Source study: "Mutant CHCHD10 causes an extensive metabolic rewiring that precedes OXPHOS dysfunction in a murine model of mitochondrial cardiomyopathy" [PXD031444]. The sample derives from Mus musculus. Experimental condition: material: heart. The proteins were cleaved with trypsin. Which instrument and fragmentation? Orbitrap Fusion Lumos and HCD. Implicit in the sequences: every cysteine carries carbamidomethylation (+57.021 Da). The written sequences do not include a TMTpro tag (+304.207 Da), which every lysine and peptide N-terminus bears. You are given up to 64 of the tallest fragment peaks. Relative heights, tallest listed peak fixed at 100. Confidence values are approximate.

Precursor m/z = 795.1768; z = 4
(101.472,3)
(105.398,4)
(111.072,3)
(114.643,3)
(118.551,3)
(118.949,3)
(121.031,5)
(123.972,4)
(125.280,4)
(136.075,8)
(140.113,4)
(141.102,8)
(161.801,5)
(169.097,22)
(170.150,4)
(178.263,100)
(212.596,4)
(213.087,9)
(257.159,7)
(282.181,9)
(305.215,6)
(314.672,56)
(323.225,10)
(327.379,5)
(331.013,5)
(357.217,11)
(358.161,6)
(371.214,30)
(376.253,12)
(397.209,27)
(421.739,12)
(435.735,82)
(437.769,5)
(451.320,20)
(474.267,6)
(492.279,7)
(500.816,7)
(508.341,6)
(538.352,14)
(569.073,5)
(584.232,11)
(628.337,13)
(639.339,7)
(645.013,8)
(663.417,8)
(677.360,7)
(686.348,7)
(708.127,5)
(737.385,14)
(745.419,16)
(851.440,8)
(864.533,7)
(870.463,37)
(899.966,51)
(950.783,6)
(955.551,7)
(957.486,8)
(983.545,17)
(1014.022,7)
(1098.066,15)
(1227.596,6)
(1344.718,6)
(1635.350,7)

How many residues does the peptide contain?
A total of 22 residues.

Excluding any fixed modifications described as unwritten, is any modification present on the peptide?
The answer is no.

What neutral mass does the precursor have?
It comes to 3176.678 Da, via (m/z − 1.00728) × 4.

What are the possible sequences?
AHDLELPALDPDLENDDFFVRK
ID confidence: 0.99

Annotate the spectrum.
int PA-CO = 141.102 | int PA = 169.097 | int DP = 213.087 | b2(2+) = 257.159 | int LPA = 282.181 | whole tag = 305.215 | b3(2+) = 314.672 | int DLE = 358.161 | b4(2+) = 371.214 | b1 = 376.253 | int PALD = 397.209 | b5(2+) = 435.735 | y1 = 451.320 | b6(2+) = 492.279 | y5(2+) = 500.816 | b3 = 628.337 | y9(2+) = 737.385 | y11(2+) = 851.440 | b5 = 870.463 | y12(2+) = 899.966 | a6 = 955.551 | y13(2+) = 957.486 | b6 = 983.545 | y14(2+) = 1014.022 | y16(2+) = 1098.066 | b19-H2O(2+) = 1227.596 | y8 = 1344.718